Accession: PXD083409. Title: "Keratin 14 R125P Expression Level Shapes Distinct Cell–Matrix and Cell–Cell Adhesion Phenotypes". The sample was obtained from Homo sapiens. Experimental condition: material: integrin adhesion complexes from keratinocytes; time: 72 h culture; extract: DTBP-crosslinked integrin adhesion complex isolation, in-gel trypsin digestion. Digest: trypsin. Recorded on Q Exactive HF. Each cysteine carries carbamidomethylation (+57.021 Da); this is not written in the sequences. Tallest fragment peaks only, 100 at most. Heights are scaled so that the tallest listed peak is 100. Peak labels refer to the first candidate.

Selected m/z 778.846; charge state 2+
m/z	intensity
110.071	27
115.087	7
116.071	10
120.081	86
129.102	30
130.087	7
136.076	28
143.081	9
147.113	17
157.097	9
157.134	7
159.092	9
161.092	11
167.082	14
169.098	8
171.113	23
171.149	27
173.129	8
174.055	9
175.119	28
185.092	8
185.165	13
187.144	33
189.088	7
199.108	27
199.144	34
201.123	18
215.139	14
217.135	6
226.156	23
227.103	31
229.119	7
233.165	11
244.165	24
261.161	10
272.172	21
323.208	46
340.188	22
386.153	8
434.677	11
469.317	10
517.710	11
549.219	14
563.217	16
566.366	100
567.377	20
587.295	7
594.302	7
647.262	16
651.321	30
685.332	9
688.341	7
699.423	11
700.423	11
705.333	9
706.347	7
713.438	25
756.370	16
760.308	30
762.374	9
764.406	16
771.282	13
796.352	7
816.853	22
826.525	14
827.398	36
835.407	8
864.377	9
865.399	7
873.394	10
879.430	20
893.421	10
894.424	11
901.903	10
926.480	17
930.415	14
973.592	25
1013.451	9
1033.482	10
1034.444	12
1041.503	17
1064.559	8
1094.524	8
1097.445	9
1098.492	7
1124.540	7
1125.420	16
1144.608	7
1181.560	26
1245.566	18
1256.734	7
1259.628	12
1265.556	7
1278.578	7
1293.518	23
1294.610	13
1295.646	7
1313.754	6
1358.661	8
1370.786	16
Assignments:
175.12: y1
272.17: y2
587.30: y4
688.34: y5
835.41: y6
215.14: b2
187.14: a2
120.08: imm F
159.09: imm W
Ranking:
#1 TLNM[Oxidation]DMFTWEPR | 50%
#2 TLNMDM[Oxidation]FTWEPR | 35%
The fragments leave the site open.
Neutral mass: 1555.677 Da